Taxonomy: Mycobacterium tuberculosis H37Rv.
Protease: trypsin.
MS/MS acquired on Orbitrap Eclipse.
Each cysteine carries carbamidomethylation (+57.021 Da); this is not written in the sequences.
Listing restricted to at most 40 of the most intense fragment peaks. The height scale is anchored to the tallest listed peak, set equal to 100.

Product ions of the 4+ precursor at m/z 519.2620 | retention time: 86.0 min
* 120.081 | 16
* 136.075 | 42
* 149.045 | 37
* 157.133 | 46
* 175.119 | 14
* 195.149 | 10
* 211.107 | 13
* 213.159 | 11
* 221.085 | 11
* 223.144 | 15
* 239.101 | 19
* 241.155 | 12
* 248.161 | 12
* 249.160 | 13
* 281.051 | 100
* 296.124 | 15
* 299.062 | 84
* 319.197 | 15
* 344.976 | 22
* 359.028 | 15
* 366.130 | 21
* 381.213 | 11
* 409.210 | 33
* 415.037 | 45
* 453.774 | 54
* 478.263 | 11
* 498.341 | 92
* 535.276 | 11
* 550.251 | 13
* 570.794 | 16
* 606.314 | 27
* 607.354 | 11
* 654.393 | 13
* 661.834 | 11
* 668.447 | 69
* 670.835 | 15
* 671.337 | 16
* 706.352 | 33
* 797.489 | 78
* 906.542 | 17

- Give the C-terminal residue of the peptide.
  K, lysine.

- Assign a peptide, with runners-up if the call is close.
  {"AISDYLAEAADYHHVVATK": "99%"}

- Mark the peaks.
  [(136.075, "imm Y"), (157.133, "a2"), (248.161, "y2"), (319.197, "y3"), (366.130, "internal SDY"), (535.276, "y9++"), (550.251, "b5"), (570.794, "y10++"), (606.314, "y11++"), (654.393, "y6"), (661.834, "y12-H2O++"), (670.835, "y12++"), (671.337, "y12++ iso1"), (706.352, "y13++")]

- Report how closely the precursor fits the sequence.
  Theoretical m/z 519.2615; mass error +1.0 ppm.

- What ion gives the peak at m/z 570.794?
  m/z 570.794 is due to y10++, that is, the last 10 residues (ADYHHVVATK), charge 2+.

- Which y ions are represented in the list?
  y2, y3, y6, y9, y10, y11, y12 and y13.

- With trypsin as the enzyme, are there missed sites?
  None were missed.